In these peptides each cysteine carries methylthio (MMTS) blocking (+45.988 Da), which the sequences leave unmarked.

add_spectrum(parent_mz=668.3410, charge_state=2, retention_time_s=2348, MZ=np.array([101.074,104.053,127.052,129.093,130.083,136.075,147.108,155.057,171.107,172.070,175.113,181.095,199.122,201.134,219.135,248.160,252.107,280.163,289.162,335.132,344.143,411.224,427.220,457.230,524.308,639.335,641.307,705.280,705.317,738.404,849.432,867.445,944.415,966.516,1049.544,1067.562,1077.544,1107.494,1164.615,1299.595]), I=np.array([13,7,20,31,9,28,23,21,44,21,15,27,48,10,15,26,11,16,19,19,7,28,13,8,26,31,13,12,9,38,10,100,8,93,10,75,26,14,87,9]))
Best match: GNPTVEVDLYTK, probability 99%
Share of listed intensity explained: 58%
Bond coverage: 9 of 11
Precursor neutral mass: 1334.667 Da
Stretches of unproven order: G1-N2, T11-K12
Annotation:
136.075	immonium Y
172.070	b2
248.160	y2
344.143	int(EVD)
411.224	y3
427.220	int(PTVE)
457.230	int(EVDL)
524.308	y4
639.335	y5
738.404	y6
849.432	y7-H2O
867.445	y7
966.516	y8
1049.544	y9-H2O
1067.562	y9
1164.615	y10

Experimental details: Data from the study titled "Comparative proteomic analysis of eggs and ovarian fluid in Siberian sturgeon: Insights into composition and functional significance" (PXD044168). The sample analysed here came from Acipenser baerii. The protein sample was treated with trypsin for digestion. Instrument for these spectra: Orbitrap Exploris 480.